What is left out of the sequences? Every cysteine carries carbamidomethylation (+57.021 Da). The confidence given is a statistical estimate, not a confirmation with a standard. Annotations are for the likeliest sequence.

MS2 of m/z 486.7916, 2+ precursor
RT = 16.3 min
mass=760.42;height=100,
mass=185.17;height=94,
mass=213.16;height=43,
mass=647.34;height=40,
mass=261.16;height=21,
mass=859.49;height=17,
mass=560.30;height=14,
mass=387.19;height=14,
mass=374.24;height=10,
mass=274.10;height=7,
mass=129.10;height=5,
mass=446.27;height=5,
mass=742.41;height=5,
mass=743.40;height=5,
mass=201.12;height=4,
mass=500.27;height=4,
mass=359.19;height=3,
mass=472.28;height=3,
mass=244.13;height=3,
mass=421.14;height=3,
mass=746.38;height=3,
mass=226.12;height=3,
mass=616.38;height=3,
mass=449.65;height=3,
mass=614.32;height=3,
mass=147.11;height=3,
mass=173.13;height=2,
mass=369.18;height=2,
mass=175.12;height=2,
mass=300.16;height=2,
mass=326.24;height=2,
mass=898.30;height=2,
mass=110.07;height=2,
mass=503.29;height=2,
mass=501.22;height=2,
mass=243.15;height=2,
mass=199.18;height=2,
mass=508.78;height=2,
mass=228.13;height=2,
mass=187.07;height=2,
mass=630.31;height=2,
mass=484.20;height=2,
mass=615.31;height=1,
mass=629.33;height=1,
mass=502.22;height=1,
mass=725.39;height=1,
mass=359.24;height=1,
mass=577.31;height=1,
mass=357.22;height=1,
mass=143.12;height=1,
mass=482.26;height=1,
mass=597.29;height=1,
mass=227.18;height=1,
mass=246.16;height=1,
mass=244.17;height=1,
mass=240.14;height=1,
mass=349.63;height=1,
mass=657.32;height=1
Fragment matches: y7 760.42, a2 185.17, b2 213.16, y6 647.34, y2 261.16, y8 859.49, y5 560.30, internal-LSGE 387.19, y3 374.24, internal-SGE 274.10, y1-18 129.10, y7-18 742.41, internal-LS 201.12, y2-17 244.13, y1 147.11, internal-LS-28 173.13, internal-GEI 300.16, b3 326.24, y4 503.29, y2-18 243.15, internal-IN 228.13, internal-GE 187.07, y6-17 630.31, y6-18 629.33, y3-17 357.22
Rank 1: IVLSGEINK
Probability: 0.99
Modifications: none
Elemental formula: C43H77N11O14
Monoisotopic mass: 971.5651 Da
Cleavages seen: 8 of 8
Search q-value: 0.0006
Taxon: Vibrio cholerae
Neutral mass: 971.569 Da
Order taken from the database: none

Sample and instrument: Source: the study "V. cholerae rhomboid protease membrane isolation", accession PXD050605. Sample source (organism): Vibrio cholerae O1 biovar El Tor str. N16961. Experimental condition: strain: N16961; material: membrane fraction; fraction: gel band 10. Enzyme used for proteolysis: trypsin. Tandem mass spectra were obtained on Orbitrap Fusion Lumos.